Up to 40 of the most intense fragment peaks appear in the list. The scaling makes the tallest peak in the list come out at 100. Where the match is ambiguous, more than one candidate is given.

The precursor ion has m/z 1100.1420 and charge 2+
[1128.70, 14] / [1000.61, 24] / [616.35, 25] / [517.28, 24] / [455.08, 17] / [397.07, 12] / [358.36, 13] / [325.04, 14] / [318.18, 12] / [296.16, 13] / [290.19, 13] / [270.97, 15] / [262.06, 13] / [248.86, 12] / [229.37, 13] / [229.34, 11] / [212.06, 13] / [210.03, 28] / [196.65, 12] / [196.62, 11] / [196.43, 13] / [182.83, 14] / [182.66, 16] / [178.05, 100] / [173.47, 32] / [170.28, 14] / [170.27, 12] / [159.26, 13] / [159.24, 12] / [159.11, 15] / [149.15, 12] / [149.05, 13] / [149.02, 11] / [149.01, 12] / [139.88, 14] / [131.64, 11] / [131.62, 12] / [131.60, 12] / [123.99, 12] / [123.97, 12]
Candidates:
1. [+57.0215]-IFAQVVEQVKPAVVSITSVK, probability 40%
Measured neutral mass: 2198.269 Da
Peak labels:
m/z 290.19: a(2)
m/z 318.18: b(2)
m/z 517.28: b(4)
m/z 616.35: b(5)
m/z 1000.61: y(10)
m/z 1128.70: y(11)

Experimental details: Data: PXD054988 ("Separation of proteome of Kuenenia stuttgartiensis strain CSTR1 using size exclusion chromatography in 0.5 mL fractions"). The sample was sourced from Candidatus Kuenenia stuttgartensis. Conditions of this sample: run type: fraction series; strain: CSTR1; material: cell extract; extract: size exclusion fraction F18 (0.5 mL); fraction: F18. Digestion protease: trypsin. For these measurements the instrument was Orbitrap Fusion and fragmentation was done by HCD.